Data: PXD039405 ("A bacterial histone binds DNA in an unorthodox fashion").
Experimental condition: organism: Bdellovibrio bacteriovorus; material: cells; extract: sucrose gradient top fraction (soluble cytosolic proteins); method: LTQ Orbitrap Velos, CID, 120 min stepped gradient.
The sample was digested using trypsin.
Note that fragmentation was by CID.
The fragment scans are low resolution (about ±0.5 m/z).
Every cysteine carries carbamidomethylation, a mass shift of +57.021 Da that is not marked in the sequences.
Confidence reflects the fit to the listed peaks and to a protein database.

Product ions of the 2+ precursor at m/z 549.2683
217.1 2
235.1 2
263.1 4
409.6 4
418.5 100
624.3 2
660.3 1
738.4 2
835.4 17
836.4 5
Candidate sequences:
#1 FDPNSVYQK (0.99)
PTMs: none
Calculated monoisotopic mass: 1096.5189 Da
Precursor error: +2.8 ppm
Intensity explained: 96%
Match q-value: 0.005
Residues whose order the peaks leave open: F1-D2, S5-V6, Y7-K9
Ions assigned:
mz,ion
235.1,a2
263.1,b2
418.5,y7 2+
624.3,y5
660.3,b6
738.4,y6
835.4,y7
836.4,y7 13C